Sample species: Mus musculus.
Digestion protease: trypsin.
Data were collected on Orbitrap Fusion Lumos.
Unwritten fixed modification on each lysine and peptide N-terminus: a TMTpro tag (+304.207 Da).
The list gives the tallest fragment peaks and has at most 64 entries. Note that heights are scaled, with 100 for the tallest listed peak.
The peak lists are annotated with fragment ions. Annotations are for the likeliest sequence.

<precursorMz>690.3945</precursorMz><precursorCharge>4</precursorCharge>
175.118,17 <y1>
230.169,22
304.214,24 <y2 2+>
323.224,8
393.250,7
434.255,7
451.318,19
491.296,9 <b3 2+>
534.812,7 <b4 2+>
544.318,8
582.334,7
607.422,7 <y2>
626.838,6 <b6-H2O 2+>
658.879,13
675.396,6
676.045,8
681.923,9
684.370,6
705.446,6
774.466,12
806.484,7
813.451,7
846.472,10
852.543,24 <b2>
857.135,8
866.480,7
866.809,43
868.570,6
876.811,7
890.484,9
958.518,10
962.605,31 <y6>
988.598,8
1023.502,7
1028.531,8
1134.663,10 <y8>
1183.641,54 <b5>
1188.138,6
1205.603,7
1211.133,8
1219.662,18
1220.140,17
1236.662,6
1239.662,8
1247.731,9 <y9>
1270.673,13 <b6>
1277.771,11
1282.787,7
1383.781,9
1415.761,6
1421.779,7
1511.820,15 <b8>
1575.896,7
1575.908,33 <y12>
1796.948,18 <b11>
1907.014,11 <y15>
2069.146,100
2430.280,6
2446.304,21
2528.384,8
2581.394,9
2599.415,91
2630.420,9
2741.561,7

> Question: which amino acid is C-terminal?
Arginine, R.

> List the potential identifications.
KDESN[Deamidated]SIQLGDLAGNKR [confident]

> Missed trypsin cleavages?
Missed after K1 and K16; count 2.

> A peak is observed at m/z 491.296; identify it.
m/z 491.296, ion b3 2+, the first 3 residues (KDE), charge 2+.

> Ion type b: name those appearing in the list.
b2, b3, b4, b5, b6, b8 and b11.